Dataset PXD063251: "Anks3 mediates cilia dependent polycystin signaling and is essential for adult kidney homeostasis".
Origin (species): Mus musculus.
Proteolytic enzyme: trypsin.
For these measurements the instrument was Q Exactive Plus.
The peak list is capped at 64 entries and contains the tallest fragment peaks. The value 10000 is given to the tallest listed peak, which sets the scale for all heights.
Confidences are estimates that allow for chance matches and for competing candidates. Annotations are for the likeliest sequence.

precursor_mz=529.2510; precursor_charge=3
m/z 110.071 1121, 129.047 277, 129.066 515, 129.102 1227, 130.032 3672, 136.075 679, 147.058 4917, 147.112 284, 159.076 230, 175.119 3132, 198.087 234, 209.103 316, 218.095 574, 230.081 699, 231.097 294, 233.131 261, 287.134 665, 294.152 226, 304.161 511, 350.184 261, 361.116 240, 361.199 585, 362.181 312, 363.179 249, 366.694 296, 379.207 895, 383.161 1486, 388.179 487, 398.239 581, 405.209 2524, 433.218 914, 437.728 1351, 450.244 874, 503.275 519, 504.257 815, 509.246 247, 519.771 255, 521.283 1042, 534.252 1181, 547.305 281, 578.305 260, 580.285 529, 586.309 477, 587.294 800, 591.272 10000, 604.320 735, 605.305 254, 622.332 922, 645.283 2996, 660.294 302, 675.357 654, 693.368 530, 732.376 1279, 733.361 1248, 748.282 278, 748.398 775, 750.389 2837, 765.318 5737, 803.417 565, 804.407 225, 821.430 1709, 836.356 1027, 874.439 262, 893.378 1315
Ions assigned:
110.071	Imm-H
129.066	AG internal
175.119	y1
209.103	HA internal
231.097	ET internal
287.134	y2-NH3
304.161	y2
361.116	C(pam)GE internal
361.199	b3-H2O
362.181	b3-NH3
366.694	b8-H2O++
379.207	b3
383.161	y6++
388.179	y3-NH3
405.209	y3
433.218	b4-NH3
450.244	b4
503.275	b5-H2O
504.257	b5-NH3
521.283	b5
534.252	y4
591.272	y5
604.320	b6-H2O
605.305	b6-NH3
622.332	b6
675.357	b7-H2O
693.368	b7
732.376	b8-H2O
733.361	b8-NH3
750.389	b8
765.318	y6
803.417	b9-H2O
821.430	b9
836.356	y7
893.378	y8
Likeliest peptide: QIHAATAGAC(pam)GETER - 75%